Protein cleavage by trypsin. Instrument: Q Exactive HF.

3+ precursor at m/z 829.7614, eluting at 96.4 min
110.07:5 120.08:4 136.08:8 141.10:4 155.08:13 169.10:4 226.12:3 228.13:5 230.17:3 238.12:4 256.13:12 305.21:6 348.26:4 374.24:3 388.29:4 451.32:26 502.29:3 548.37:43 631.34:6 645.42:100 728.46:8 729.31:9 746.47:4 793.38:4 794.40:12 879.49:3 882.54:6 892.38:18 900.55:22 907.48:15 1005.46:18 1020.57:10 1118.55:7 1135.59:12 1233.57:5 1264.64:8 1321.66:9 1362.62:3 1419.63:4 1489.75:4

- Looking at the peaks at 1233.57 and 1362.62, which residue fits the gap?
  Gap: 129.05 | Match: glutamate (E) | Residue mass: 129.04

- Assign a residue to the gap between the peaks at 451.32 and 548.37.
  The spacing of 97.05 matches proline (P), whose residue mass is 97.05.

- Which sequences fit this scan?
  (tmtpro)-S(ph)QEYLLDEGPAPGTPPK(tmtpro)
Conf.: confident
Close rivals: nothing close

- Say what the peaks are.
  451.32: y1 +K(tmtpro), 548.37: y2 +P, 645.42: y3 +P, 746.47: y4 +T, 900.55: y6 +PG, 729.31: b3 +(tmtpro)-S(ph)QE, 892.38: b4 +Y, 1005.46: b5 +L, 1118.55: b6 +L, 1233.57: b7 +D, 1362.62: b8 +E, 1419.63: b9 +G, 728.46: y4-H2O, 882.54: y6-H2O, 502.29: b2-H3PO4, 631.34: b3-H3PO4, 794.40: b4-H3PO4, 907.48: b5-H3PO4, 1020.57: b6-H3PO4, 1135.59: b7-H3PO4, 1264.64: b8-H3PO4, 1321.66: b9-H3PO4, 1489.75: b11-H3PO4, 141.10: int(PA-CO), 155.08: int(GP), 169.10: int(PA), 226.12: int(GPA), 238.12: int(PGT-H2O), 256.13: int(PGT), 136.08: Y immonium, 305.21: intact tag

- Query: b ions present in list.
  b3, b4, b5, b6, b7, b8 and b9.